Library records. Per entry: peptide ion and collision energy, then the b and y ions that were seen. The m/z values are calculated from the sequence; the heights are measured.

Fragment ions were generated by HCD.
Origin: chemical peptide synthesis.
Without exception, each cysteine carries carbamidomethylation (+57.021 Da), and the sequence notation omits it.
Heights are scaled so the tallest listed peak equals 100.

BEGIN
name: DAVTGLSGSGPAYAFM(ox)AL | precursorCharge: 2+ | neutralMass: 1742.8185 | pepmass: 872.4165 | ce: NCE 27
Product m/z | Int. | annotation
132.102 | 24 | y1
187.071 | 38 | b2
203.139 | 40 | y2
286.140 | 61 | b3
350.174 | 100 | y3
387.187 | 54 | b4
444.209 | 41 | b5
497.243 | 48 | y4
557.293 | 76 | b6
568.280 | 28 | y5
644.325 | 49 | b7
701.346 | 17 | b8
731.343 | 26 | y6
788.378 | 28 | b9
899.433 | 28 | y8
956.455 | 45 | y9
1013.490 | 15 | b12
1100.508 | 23 | y11
1176.553 | 21 | b13
1187.540 | 25 | y12
1247.590 | 23 | b14
1394.659 | 11 | b15
END

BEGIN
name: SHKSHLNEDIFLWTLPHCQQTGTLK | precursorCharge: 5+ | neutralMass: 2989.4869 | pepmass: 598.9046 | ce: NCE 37
Product m/z | Int. | annotation
147.113 | 46 | y1
225.098 | 61 | b2
260.197 | 15 | y2
361.245 | 5 | y3
418.266 | 9 | y4
467.230 | 8 | b8^2
519.314 | 8 | y5
524.744 | 100 | b9^2
536.764 | 48 | y9^2
577.284 | 16 | b5
581.286 | 63 | b10^2
585.290 | 80 | y10^2
641.832 | 12 | y11^2
654.820 | 24 | b11^2
690.368 | 12 | b6
692.356 | 9 | y12^2
711.362 | 10 | b12^2
775.431 | 8 | y7
785.396 | 13 | y13^2
935.461 | 30 | y8
1048.481 | 13 | b9
1072.520 | 12 | y9
1161.565 | 8 | b10
1169.573 | 29 | y10
END

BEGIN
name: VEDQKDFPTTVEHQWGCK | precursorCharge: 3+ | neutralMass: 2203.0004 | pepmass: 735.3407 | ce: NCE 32
Product m/z | Int. | annotation
147.113 | 55 | y1
229.118 | 100 | b2
307.143 | 18 | y2
344.145 | 58 | b3
364.165 | 56 | y3
408.185 | 68 | y6^2
472.204 | 13 | b4
550.244 | 92 | y4
572.764 | 29 | y9^2
671.814 | 74 | y11^2
678.303 | 56 | y5
715.326 | 31 | b6
745.348 | 62 | y12^2
802.862 | 48 | y13^2
815.362 | 96 | y6
827.889 | 11 | b14^2
862.394 | 67 | b7
944.404 | 98 | y7
988.452 | 39 | y16^2
1043.473 | 47 | y8
1144.520 | 35 | y9
1161.542 | 13 | b10
1245.568 | 16 | y10
END

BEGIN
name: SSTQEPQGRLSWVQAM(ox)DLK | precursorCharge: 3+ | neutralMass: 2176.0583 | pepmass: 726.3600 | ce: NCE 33
Product m/z | Int. | annotation
147.113 | 10 | y1
175.071 | 12 | b2
260.197 | 29 | y2
276.119 | 1 | b3
375.224 | 7 | y3
404.178 | 6 | b4
522.259 | 5 | y4
533.220 | 8 | b5
593.296 | 13 | y5
710.374 | 6 | y12^2
721.355 | 15 | y6
774.404 | 5 | y13^2
820.423 | 9 | y7
822.930 | 100 | y14^2
887.451 | 22 | y15^2
951.481 | 10 | y16^2
1002.004 | 5 | y17^2
1006.503 | 5 | y8
1093.535 | 3 | y9
1171.570 | 2 | b11
1206.619 | 1 | y10
END

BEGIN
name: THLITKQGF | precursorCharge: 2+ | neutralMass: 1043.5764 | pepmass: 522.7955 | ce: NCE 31
Product m/z | Int. | annotation
166.086 | 12 | y1
223.108 | 7 | y2
239.114 | 100 | b2
351.166 | 7 | y3
352.198 | 44 | b3
411.745 | 5 | b7^2
440.256 | 2 | b8^2
465.282 | 9 | b4
472.272 | 21 | y8^2
479.261 | 11 | y4
580.309 | 23 | y5
693.393 | 27 | y6
806.477 | 35 | y7
END

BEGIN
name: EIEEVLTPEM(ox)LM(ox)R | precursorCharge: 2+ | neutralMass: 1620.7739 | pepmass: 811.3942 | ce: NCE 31
Product m/z | Int. | annotation
175.119 | 15 | y1
243.134 | 39 | b2
372.177 | 36 | b3
404.688 | 11 | y6^2
435.238 | 4 | y3
455.212 | 10 | y7^2
501.219 | 54 | b4
582.274 | 24 | y4
600.288 | 24 | b5
711.316 | 4 | y5
713.372 | 4 | b6
808.369 | 100 | y6
814.419 | 3 | b7
909.417 | 71 | y7
1022.501 | 62 | y8
1121.569 | 17 | y9
1250.612 | 9 | y10
1379.655 | 7 | y11
END

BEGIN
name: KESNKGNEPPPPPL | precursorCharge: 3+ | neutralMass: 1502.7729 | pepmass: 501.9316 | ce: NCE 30
Product m/z | Int. | annotation
132.102 | 2 | y1
229.155 | 52 | y2
258.145 | 1 | b2
326.207 | 20 | y3
345.177 | 1 | b3
379.693 | 1 | b7^2
423.260 | 2 | y4
444.215 | 25 | b8^2
459.220 | 1 | b4
492.741 | 100 | b9^2
541.267 | 69 | b10^2
589.794 | 38 | b11^2
617.366 | 1 | y6
638.320 | 18 | b12^2
758.379 | 1 | b7
887.422 | 1 | b8
984.474 | 2 | b9
1081.527 | 2 | b10
END

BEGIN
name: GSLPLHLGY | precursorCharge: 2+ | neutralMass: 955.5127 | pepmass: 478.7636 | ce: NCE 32
Product m/z | Int. | annotation
145.061 | 8 | b2
182.081 | 19 | y1
239.103 | 13 | y2
350.195 | 64 | y6^2
352.187 | 4 | y3
406.737 | 3 | y7^2
489.246 | 51 | y4
602.330 | 14 | y5
699.382 | 100 | y6
775.446 | 2 | b8
812.466 | 5 | y7
END